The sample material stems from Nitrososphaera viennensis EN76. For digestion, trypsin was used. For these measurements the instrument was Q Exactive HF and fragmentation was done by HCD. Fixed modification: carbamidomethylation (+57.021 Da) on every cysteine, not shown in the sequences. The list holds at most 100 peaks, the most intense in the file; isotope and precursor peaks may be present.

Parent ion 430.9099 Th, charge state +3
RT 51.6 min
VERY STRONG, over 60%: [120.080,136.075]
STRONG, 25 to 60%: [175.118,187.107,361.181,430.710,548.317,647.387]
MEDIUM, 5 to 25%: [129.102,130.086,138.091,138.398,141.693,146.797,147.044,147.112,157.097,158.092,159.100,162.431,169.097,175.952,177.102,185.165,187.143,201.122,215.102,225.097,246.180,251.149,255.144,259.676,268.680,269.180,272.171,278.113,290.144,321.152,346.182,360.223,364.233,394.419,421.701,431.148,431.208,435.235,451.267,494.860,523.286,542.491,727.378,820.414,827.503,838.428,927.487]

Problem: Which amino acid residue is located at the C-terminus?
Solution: That is lysine (K).

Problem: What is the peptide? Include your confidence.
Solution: LIHSIGFYNVK (firm)

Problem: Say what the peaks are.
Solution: imm. F 120.080, y_1-18 129.102, y_1-17 130.086, imm. Y 136.075, y_1 147.112, y_2 246.180, y_3 360.223, b_3 364.233, b_4 451.267, y_4 523.286, y_6 727.378, y_8 927.487

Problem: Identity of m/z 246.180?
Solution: Peak at m/z 246.180, assigned y_2: the last 2 residues (VK), charge 1+.

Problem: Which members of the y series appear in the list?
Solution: y1, y2, y3, y4, y6 and y8.

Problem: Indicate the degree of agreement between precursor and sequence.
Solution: The theoretical value, m/z 430.9117, yields a relative error of -4.1 ppm.

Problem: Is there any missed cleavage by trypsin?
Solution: It has none.